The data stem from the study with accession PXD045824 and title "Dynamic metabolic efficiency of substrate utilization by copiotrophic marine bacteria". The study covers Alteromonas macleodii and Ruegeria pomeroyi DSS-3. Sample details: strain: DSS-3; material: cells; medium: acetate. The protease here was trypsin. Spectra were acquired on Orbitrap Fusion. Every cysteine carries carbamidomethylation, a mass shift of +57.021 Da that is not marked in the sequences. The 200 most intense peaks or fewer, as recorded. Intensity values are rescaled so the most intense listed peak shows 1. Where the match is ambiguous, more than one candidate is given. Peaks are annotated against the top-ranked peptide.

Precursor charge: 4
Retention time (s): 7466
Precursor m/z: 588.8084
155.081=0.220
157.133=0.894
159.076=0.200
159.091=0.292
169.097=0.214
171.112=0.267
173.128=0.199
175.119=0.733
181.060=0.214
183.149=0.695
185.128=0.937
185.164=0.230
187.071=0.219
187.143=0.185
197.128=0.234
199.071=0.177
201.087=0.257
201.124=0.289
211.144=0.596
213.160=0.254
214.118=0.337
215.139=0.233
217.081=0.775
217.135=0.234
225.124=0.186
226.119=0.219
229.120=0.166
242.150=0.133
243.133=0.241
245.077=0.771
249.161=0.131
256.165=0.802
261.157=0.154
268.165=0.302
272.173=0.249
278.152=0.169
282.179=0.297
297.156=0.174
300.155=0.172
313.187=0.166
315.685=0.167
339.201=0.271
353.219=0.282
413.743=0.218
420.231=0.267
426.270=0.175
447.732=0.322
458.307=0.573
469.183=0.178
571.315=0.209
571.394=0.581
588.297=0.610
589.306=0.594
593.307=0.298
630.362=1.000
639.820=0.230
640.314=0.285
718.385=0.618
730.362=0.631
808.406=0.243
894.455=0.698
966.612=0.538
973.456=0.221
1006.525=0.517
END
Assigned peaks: 278.15: y2; 420.23: y4; 630.36: y6; 315.69: y6^2; 185.13: b2; 256.17: b3; 426.27: b5; 157.13: a2; 242.15: ALG internal; 282.18: PLA internal; 300.16: LGE internal; 313.19: AALG internal; 339.20: QPL internal; 353.22: PLAA internal
ID: LAALGEMSAAVSHELNQPLAAMK
Confidence: probable
Modifications: none
Chemical formula: C101H170N28O32S2
Intensity explained: 25%
Cleavages seen: 6 of 22
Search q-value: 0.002
From protein: C4-dicarboxylate transport sensor protein DctB (SPO1891, Q5LS77)
Residues: 363-385
Neutral mass: 2351.204 Da
Order taken from the database: L1-A2, L4-G5, E6-Q17, P18-L19, M22-K23